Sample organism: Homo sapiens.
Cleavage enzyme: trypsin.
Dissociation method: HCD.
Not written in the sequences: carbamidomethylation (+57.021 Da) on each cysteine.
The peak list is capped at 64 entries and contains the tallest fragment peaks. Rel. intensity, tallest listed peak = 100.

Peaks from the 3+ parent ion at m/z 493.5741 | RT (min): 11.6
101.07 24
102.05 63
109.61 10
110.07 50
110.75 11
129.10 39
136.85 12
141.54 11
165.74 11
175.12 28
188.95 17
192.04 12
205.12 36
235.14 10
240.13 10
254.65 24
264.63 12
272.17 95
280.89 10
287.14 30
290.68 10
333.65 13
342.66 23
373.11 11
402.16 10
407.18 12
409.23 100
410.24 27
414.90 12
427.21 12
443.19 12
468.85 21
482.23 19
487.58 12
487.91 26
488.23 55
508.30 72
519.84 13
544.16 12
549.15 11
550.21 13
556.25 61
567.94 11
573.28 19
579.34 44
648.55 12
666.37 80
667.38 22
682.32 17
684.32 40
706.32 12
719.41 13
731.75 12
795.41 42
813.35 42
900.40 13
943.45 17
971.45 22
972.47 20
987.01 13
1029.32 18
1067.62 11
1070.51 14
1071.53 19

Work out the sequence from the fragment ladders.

Precursor m/z 493.5741 at 3+ works out to 1477.700 Da neutral mass.

y series, C-terminal end first, starting from the mass of water plus a proton (19.018):
y1 175.12: +156.10 = R
y2 272.17: +97.05 = P
y3 409.23: +137.06 = H
y4 508.30: +99.07 = V
y5 579.34: +71.04 = A
y6 666.37: +87.03 = S
y7 795.41: +129.04 = E
The gap from the last y ion to the whole peptide (MH+) is 683.30, which corresponds to residues not identified by this step

b ions read from the N-terminal end; the starting point is a proton (1.007):
b? 427.21: +426.20 = residues not identified by this step
b? 556.25: +129.04 = E
b? 813.35: +257.10 = possibly A + W, or C(+57.02) + P, or E + Q (order not shown)

Across the two ladders, b 556.25 to the complement of y 795.41: 128.06 = Q

From these steps alone: {426.20}EQESAVHPR.

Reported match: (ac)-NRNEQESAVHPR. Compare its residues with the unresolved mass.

(ac)-NRN weighs 426.198, for the gap of 426.20.
Its calculated mass is 1477.702 Da, and the precursor gives 1477.700.

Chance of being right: 0.99
Peak identities: 101.07 [Imm-Q], 102.05 [Imm-E], 110.07 [Imm-H], 175.12 [y1], 205.12 [y3 2+], 254.65 [y4 2+], 272.17 [y2], 333.65 [b5-H2O 2+], 342.66 [b5 2+], 407.18 [b6 2+], 409.23 [y3], 427.21 [b3], 487.58 [prec-H2O 3+], 487.91 [prec-NH3 3+], 508.30 [y4], 556.25 [b4], 579.34 [y5], 666.37 [y6], 795.41 [y7], 813.35 [b6]